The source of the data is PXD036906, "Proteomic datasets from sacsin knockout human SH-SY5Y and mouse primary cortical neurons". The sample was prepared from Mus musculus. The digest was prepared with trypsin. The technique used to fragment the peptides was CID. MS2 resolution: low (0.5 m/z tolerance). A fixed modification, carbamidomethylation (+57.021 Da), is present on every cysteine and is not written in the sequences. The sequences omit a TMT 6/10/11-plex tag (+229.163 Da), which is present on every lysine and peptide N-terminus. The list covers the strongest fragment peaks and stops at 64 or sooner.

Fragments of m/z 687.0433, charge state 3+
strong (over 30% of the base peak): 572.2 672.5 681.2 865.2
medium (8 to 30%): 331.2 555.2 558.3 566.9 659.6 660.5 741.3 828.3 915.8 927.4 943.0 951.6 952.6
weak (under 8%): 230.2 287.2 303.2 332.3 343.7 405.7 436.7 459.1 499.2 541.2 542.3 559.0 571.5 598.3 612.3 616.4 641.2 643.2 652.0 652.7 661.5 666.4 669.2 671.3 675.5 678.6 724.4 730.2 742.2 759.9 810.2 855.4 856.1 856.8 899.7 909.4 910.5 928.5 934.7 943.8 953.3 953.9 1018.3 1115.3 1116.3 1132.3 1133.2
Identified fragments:
- y8(2+), 436.7
- y10(2+) +PY, 566.9
- y11(2+) +V, 616.4
- y12(2+) +S, 659.6
- y14(2+) +AE, 759.9
- b3 +TPL, 541.2
- b4 +A, 612.3
- b5 +E, 741.3
- b6 +S, 828.3
- b7 +V, 927.4
- b16(2+), 943.0
- y4-17, 499.2
- y5-17, 598.3
- b7-18, 909.4
- a1, 303.2
- y2 or b1, 331.2
- y10-17(2+) or y10-18(2+), 558.3
- y16(2+) or b15(2+), 865.2
- prec-18(3+), 681.2
- b5 13C, 742.2
- b7-18 13C, 910.5
- b7 13C, 928.5
Peptide: TPLAESVPYGEAVANRR
ID confidence: secure, 99%
PTMs: only the fixed ones | Formula: C87[13C]4H148N25[15N]O28 | Calculated mass: 2058.1061 Da | Precursor mass error: +1.0 ppm | Intensity explained: 49% | Taxon: Mus musculus | Residues the ladder does not order: T1-L3, P8-Y9, G10-R16